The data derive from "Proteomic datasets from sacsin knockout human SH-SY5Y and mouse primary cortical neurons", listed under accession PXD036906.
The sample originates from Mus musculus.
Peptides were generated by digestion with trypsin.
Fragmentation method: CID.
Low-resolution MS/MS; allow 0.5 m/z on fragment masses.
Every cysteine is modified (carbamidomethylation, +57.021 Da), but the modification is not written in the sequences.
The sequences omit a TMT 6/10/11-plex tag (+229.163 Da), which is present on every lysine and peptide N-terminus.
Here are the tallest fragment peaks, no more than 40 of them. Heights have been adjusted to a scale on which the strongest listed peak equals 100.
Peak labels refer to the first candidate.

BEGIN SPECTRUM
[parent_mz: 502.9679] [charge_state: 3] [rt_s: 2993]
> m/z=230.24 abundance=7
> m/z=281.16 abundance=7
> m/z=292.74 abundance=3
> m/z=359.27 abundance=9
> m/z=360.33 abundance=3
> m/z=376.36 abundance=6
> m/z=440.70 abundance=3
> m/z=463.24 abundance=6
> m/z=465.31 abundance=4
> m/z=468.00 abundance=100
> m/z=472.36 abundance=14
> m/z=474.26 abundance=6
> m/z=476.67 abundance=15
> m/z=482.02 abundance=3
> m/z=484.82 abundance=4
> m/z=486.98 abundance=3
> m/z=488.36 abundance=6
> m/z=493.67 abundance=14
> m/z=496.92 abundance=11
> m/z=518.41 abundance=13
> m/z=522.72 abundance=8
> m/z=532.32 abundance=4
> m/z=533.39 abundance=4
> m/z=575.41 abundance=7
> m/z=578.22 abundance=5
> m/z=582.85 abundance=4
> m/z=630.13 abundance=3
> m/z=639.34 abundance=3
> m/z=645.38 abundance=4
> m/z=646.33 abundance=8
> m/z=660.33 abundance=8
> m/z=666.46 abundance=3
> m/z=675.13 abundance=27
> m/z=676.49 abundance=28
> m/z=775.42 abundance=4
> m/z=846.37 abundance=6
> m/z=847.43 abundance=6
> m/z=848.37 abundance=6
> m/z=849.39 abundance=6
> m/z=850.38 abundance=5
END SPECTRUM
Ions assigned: 376.36 is y1+; 463.24 is y2+; 465.31 is b6++; 468.00 is y6++; 472.36 is b2+; 496.92 is precursor-H2O+++; 518.41 is y7++; 522.72 is b7++; 578.22 is y3+; 582.85 is y8++; 660.33 is b4+; 847.43 is y5+
Suggested sequence: IETSLRDSK
Certainty: near certain
Chemical formula: C59[13C]8H117N15[15N]2O21 | Explained intensity: 48% | Bonds covered: 7 of 8 | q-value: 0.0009 | Source protein: ELMO domain-containing protein 1 (Elmod1, Q3V1U8) | Taxon: Mus musculus | Precursor neutral mass: 1505.882 Da